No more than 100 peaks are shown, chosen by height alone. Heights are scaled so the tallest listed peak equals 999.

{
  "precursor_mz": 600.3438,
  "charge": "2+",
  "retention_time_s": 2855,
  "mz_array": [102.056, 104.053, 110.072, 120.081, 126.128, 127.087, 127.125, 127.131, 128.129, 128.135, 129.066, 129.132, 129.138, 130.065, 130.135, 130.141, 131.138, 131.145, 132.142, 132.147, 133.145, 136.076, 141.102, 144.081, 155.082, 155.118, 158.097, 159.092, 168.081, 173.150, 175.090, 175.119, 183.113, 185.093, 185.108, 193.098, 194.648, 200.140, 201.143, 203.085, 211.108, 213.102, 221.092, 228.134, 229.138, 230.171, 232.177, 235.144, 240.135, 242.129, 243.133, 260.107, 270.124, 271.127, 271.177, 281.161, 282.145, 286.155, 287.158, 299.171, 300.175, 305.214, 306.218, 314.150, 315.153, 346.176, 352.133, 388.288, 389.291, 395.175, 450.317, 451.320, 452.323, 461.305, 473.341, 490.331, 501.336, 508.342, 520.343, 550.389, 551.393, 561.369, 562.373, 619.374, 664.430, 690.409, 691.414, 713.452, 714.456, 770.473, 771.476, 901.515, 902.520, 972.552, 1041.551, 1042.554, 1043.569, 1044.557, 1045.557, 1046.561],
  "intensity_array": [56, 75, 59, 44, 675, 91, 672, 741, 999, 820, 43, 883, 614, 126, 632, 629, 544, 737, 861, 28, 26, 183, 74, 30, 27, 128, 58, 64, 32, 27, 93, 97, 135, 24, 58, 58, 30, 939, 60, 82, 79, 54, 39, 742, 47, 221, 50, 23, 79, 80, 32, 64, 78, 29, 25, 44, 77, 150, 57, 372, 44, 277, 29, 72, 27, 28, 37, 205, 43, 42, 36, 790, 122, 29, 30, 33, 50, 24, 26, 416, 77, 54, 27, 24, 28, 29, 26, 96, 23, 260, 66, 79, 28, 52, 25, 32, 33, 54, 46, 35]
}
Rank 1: NIAMGYVK[+304.2071]
ID confidence: almost certain
Other contenders: none in contention
Mass error: +2.1 ppm
Explained intensity: 82%
Backbone bonds with an ion: 6 of 7
Stretches of unproven order: N1-I2
Peaks accounted for:
mz,ion
104.05,imm M
126.13,reporter ion
127.13,reporter ion
127.13,reporter ion
128.13,reporter ion
128.14,reporter ion
129.13,reporter ion
129.14,reporter ion
130.14,reporter ion
130.14,reporter ion
131.14,reporter ion
131.15,reporter ion
132.14,reporter ion
132.15,reporter ion
133.15,reporter ion
136.08,imm Y
175.09,int. AM-CO
193.10,int. GY-CO
200.14,a2
201.14,a2 iso1
203.09,int. AM
211.11,b2-NH3
221.09,int. GY
228.13,b2
229.14,b2 iso1
260.11,int. AMG
271.18,a3
281.16,b3-H2O
282.15,b3-NH3
299.17,b3
300.18,b3 iso1
305.21,cleaved tag
306.22,cleaved tag iso1
352.13,int. MGY
451.32,y1
452.32,y1 iso1
550.39,y2
551.39,y2 iso1
713.45,y3
714.46,y3 iso1
770.47,y4
771.48,y4 iso1
901.52,y5
902.52,y5 iso1
972.55,y6

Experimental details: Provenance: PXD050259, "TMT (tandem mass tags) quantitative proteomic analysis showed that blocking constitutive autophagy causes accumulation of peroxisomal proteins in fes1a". In terms of species, the sample is from Arabidopsis thaliana. Sample details: material: seedlings; medium: MS solid medium. Proteins were proteolysed with trypsin. The instrument was Q Exactive HF, and the fragmentation method was HCD.